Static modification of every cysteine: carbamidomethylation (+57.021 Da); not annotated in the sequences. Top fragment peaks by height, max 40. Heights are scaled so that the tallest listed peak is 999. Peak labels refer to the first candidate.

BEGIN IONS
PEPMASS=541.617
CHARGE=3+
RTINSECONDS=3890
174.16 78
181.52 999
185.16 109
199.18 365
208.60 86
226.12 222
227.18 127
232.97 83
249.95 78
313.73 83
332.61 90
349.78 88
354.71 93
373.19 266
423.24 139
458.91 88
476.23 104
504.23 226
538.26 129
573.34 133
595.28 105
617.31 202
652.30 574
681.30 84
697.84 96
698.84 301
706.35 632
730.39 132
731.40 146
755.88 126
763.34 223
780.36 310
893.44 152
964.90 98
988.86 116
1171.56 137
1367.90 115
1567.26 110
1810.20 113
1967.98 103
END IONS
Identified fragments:
423.24 y3
538.26 y4
595.28 y5
652.30 y6
780.36 y7
893.44 y8
1171.56 y10
698.84 y12++
227.18 b2
730.39 b6
763.34 y7-NH3
199.18 a2
373.19 PQF internal
504.23 PQFM internal
617.31 PQFMI internal
First choice: IIPQFMIQGGDFTR
Estimated confidence: 0.99
Other possibilities: none
Protein's organism: Chlamydomonas reinhardtii
Observed mass: 1621.829 Da
Order taken from the database: P3-Q4, F5-M6, F12-R14

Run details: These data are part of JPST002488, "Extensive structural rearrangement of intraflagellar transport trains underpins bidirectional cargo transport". The biological material was derived from Chlamydomonas reinhardtii. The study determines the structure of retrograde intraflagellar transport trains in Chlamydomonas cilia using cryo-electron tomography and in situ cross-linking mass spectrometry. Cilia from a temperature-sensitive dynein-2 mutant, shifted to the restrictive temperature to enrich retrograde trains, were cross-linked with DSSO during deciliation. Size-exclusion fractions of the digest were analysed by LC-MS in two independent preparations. Experimental condition: strain: CC-4422 (dhc1b-3, mt+); genotype: dhc1b-3 temperature-sensitive dynein-2 heavy chain mutant; material: cilia; treatment: 34 °C for 10 hours, in situ DSSO cross-linking; medium: Tris-acetate-phosphate (TAP); extract: DSSO cross-linked peptides, size exclusion chromatography fraction; fraction: SEC C4. Peptides were produced with trypsin as the protease. The instrument was Orbitrap Eclipse.